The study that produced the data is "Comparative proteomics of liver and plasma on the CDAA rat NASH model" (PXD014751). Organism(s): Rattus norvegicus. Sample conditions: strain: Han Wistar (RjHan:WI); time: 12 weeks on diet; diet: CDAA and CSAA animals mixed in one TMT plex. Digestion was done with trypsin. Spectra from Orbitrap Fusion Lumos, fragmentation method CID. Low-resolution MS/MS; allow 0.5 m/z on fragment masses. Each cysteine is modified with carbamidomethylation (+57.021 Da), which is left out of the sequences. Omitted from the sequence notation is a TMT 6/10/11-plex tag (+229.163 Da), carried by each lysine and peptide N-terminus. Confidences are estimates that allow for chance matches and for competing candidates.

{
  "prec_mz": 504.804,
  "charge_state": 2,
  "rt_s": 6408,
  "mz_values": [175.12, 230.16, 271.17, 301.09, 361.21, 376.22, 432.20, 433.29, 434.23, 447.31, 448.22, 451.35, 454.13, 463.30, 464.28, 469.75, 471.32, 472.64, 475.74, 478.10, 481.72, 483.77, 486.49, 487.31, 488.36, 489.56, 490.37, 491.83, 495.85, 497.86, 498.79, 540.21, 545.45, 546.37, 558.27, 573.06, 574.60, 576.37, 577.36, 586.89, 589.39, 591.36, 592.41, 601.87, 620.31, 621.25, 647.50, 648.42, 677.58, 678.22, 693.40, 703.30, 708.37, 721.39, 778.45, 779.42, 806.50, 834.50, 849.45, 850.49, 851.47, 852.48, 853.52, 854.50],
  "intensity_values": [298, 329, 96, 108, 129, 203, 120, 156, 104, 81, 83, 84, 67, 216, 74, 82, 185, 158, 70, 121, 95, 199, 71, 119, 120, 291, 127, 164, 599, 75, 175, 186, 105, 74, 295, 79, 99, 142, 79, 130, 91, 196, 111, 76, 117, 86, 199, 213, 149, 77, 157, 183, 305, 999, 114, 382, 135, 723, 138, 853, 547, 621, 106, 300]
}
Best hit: AASVYIR - 0.35; else AGLSYIR - 0.15; else ATVGYLR - 0.10
Peak identities for the first candidate: 175.12 [y1], 451.35 [y3], 708.37 [y6], 301.09 [b1], 558.27 [b4], 721.39 [b5], 834.50 [b6], 271.17 [y2-NH3], 620.31 [y5-NH3], 703.30 [b5-H2O], 806.50 [a6], 495.85 [precursor-H2O²⁺]